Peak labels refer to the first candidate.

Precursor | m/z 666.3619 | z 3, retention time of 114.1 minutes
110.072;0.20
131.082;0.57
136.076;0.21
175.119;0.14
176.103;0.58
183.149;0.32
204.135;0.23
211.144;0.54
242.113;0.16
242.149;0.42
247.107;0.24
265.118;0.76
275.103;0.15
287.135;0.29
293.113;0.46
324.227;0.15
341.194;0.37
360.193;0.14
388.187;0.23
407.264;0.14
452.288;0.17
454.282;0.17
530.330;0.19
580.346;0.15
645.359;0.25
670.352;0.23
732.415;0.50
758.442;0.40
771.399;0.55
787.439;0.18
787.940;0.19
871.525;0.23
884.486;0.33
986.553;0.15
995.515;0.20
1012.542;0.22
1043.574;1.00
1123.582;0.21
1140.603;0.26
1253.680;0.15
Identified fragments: {"204.135": "y2 +GK", "341.194": "y3 +H", "454.282": "y4 +L", "670.352": "y6 +SE", "771.399": "y7 +T", "884.486": "y8 +L", "1012.542": "y9 +Q", "1140.603": "y10 +Q", "1253.680": "y11 +I", "732.415": "y13^2 +PL", "293.113": "b2 +EY", "995.515": "y9-NH3", "1123.582": "y10-NH3", "787.439": "y14-H2O^2", "275.103": "b2-H2O", "388.187": "b3-H2O", "265.118": "a2", "183.149": "int(PL-CO)", "211.144": "int(PL)", "242.149": "int(IQ)", "324.227": "int(PLI)", "452.288": "int(IQPL)", "580.346": "int(PLIQQ)", "110.072": "imm. H", "136.076": "imm. Y", "787.940": "y14-H2O^2 13C"}
Possible peptides:
- EYIQPLIQQLTSELHGK [0.99]
Chemical formula: C90H145N23O28; Matched intensity: 63%; Bonds covered: 11 of 16; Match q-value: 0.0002; Source protein: Apolipophorin (GEV33_014302, A0A8J6LD42); Measured neutral mass: 1996.064 Da; Residues whose order the peaks leave open: E1-Y2, I3-Q4, P5-L6, S12-E13, G16-K17

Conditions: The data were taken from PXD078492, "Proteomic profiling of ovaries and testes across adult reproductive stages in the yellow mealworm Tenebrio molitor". Source organism: Tenebrio molitor. Sample details: material: ovary; time: 1 days post-eclosion. The digest was prepared with trypsin. Mass spectrometer: Q Exactive HF. Fragmentation method: HCD.